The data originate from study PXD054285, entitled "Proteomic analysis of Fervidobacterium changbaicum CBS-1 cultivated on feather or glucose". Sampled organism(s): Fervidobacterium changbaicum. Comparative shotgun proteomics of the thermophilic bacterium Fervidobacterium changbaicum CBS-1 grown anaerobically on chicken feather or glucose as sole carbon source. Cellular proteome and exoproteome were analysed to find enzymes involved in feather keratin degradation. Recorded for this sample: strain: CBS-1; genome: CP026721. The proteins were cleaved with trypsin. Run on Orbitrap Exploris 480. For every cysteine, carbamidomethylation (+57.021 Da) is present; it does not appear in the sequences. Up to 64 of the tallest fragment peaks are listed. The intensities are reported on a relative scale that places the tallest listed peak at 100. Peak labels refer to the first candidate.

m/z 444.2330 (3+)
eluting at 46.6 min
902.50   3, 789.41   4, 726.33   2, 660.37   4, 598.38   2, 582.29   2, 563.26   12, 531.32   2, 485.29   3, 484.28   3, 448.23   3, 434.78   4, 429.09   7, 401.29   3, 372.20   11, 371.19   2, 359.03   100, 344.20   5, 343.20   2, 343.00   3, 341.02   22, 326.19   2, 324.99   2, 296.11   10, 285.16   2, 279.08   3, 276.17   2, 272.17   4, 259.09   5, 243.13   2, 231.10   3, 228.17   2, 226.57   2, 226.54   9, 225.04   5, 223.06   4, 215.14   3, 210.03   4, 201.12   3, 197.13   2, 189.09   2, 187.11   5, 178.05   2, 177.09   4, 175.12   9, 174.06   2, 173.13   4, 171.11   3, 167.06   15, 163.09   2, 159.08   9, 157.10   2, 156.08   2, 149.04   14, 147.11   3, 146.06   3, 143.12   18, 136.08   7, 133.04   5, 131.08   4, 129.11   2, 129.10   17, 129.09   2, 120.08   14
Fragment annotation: 147.11 is y1 +K, 531.32 is y4 +IDR, 660.37 is y5 +E, 789.41 is y6 +E, 902.50 is y7 +I, 171.11 is b2 +GI, 129.10 is y1-H2O, 143.12 is a2, 129.11 is immonium R
Interpretation: GIEEIEEIDRK [80%]